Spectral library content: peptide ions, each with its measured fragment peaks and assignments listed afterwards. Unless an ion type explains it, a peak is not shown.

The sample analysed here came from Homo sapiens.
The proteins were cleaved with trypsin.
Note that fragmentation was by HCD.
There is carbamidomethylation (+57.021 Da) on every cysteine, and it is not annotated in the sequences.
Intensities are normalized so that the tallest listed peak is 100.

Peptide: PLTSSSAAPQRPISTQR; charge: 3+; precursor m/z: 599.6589
175.118 3.99 y1+
183.149 32.03 a2+
211.144 16.27 b2+
215.139 1.24 internal-LT
294.179 1.27 b3-H2O+
312.191 5.29 b3+
381.212 1.20 b4-H2O+
533.291 3.51 y9-NH3++
541.806 4.96 y9++
577.325 3.35 y10++
593.654 12.70 precursor-H2O+++
612.845 5.51 y11++
656.359 11.32 y12++
699.875 16.86 y13++
701.393 4.72 y6+
743.391 32.64 y14++
784.908 5.73 y15-H2O++
793.914 100.00 y15++
841.456 4.05 y16-H2O++
850.456 24.89 y16++
1065.572 5.04 y9-NH3+
Match confidence: confident, 99%

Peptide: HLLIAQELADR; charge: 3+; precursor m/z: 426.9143
110.073 21.74 immonium H
112.089 2.29 immonium R-NH3
157.136 2.20 internal-IA-CO
158.094 9.20 y1-NH3+
175.121 60.45 y1+
185.131 2.29 internal-IA
187.074 2.01 internal-AD
200.106 8.06 internal-AQ
223.158 23.35 a2+
227.178 3.54 internal-LL
237.641 2.75 y4++
240.100 2.91 internal-QE-H2O
251.153 66.55 b2+
258.111 5.12 internal-QE
273.123 12.30 y2-NH3+
274.684 3.28 b5++
290.149 20.94 y2+
344.160 9.75 y3-NH3+
346.228 46.68 b3-H2O+
357.187 5.79 y6-H2O++
361.187 100.00 y3+
364.239 64.79 b3+
449.329 15.01 a4+
457.247 4.77 y4-NH3+
474.273 93.80 y4+
477.324 86.77 b4+
520.367 9.47 a5+
548.363 48.71 b5+
585.306 20.35 y5-H2O+
603.317 77.05 y5+
648.426 2.22 a6+
676.422 20.76 b6+
714.351 37.82 y6-NH3+
731.376 12.47 y6+
777.466 2.96 a7+
788.443 5.33 b7-NH3+
802.408 3.02 y7+
805.466 17.52 b7+
Match confidence: confident, 99%

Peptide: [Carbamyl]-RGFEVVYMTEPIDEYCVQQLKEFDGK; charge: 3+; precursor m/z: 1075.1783
129.102 30.66 y1-H2O+
136.076 57.52 immonium Y
183.149 29.52 internal-PI-CO
186.124 14.86 y2-H2O+
200.115 11.72 b1+
204.134 51.46 y2+
211.144 12.46 internal-PI
245.077 18.66 internal-DE
319.161 21.85 y3+
324.101 11.65 internal-YC
326.171 45.39 internal-PID
366.196 15.31 b6++
408.140 13.00 internal-DEY
447.726 21.45 b7++
455.213 32.57 internal-EPID
466.229 31.93 y4+
516.222 16.14 b4-NH3+
520.241 14.10 internal-KEFD
533.245 20.63 b4+
577.261 10.52 y5-H2O+
595.272 29.76 y5+
615.292 12.59 b5-NH3+
618.278 10.83 internal-PIDEY
619.287 10.89 b10-H2O++
632.314 37.74 b5+
714.354 21.20 b6-NH3+
723.367 48.68 y6+
731.383 100.00 b6+
836.449 19.56 y7+
877.427 17.24 b7-NH3+
894.447 66.80 b7+
964.520 16.72 y8+
984.977 15.93 y16++
1008.465 16.48 b8-NH3+
1025.487 39.04 b8+
1092.572 24.02 y9+
1109.517 12.13 b9-NH3+
1126.536 24.38 b9+
1191.644 16.76 y10+
1227.589 15.82 a10+
1238.552 47.34 b10-NH3+
1255.576 69.43 b10+
1351.665 28.17 y11+
1514.743 14.66 y12+
1580.755 12.26 b13+
1692.775 10.97 b14-NH3+
Match confidence: confident, 99%

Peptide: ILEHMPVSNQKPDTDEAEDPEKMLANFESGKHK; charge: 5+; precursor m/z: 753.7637
120.081 49.61 immonium F
129.102 100.00 y1-H2O+
147.113 21.52 y1+
199.180 35.21 a2+
227.103 14.29 internal-PE
227.175 18.74 b2+
243.134 12.10 internal-LE
266.161 19.71 y2-H2O+
267.109 25.78 internal-EH
269.107 12.81 internal-HM
284.172 48.93 y2+
355.198 21.53 internal-PEK
380.192 15.86 internal-LEH
398.149 20.17 internal-EHM
429.161 19.87 internal-PDTD
465.281 23.79 a4+
473.742 14.54 y8++
493.277 31.59 b4+
511.234 14.66 internal-LEHM
538.310 13.15 y5-H2O+
539.281 15.48 y14+++
539.615 18.63 y14+++ isotope
556.321 58.40 y5+
596.324 21.97 a5+
624.318 83.94 b5+
631.322 15.26 y11++
654.358 16.66 internal-PVSNQK
685.364 32.10 y6+
695.373 14.70 y12++
799.907 13.46 y14-NH3++
808.417 51.66 y14++
820.439 17.09 b7+
830.045 22.38 y22+++
853.412 29.86 b15++
917.940 20.24 b16++
946.481 17.43 y8+
1017.512 33.37 y9+
1021.518 15.88 b9+
1075.492 33.84 b19++
1130.603 16.15 y10+
1149.574 24.00 b10+
Match confidence: confident, 99%

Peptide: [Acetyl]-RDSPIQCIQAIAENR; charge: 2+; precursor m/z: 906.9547
112.087 9.62 immonium R-NH3
158.094 9.47 y1-NH3+
175.119 51.32 y1+
199.119 17.60 b1+
272.136 31.82 y2-NH3+
289.162 100.00 y2+
314.146 51.34 b2+
373.180 9.49 a3+
384.150 13.94 b3-NH3+
401.179 20.87 b3+
472.212 10.08 y4-NH3+
489.243 28.52 y4+
570.781 9.67 b9++
602.328 13.41 y5+
606.298 19.53 b10++
611.315 17.51 b5+
673.361 22.38 y6+
739.370 20.15 b6+
801.423 30.47 y7+
897.952 40.82 precursor-H2O++
898.446 80.27 precursor-NH3++
914.499 19.37 y8+
984.494 13.25 a8+
1012.497 16.72 b8+
1074.539 38.42 y9+
1184.599 9.01 y10-H2O+
1185.577 23.33 y10-NH3+
1202.587 39.74 y10+
1211.579 26.94 b10+
1296.683 14.57 a11+
1315.690 13.12 y11+
1324.677 12.81 b11+
1395.718 11.21 b12+
1412.729 29.79 y12+
1499.760 32.99 y13+
1524.743 26.37 b13+
1614.784 29.22 y14+
1638.784 11.41 b14+
1639.786 12.70 b14+ isotope
Match confidence: confident, 99%

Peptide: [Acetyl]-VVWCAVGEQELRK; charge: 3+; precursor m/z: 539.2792
114.091 100.00 a1+
129.102 10.08 y1-H2O+
147.113 5.26 y1+
159.091 53.71 immonium W
187.072 4.57 internal-GE
204.080 6.03 internal-CA-CO
213.160 86.91 a2+
223.143 3.68 b2-H2O+
232.076 13.49 internal-CA
241.154 28.61 b2+
258.159 3.70 internal-VW-CO
286.155 4.77 internal-VW
319.121 13.83 internal-WC-CO
331.145 6.66 internal-CAV
347.117 28.08 internal-WC
416.298 8.89 y3+
418.155 19.76 internal-WCA
427.234 7.29 b3+
430.236 10.07 y7++
459.233 3.73 y11+++
479.767 10.06 y8++
515.288 15.42 y9++
517.220 7.07 internal-VWCA
586.792 5.78 y10-NH3++
587.263 5.62 b4+
595.303 59.13 y10++
673.399 22.09 y5+
679.331 3.90 y11-H2O++
679.828 28.71 y11-NH3++
688.343 83.84 y11++
737.877 12.65 y12++
802.437 11.44 y6+
841.460 4.49 y7-H2O+
842.435 4.25 y7-NH3+
859.464 97.75 y7+
958.531 44.85 y8+
1029.569 62.45 y9+
1189.600 21.12 y10+
Match confidence: confident, 99%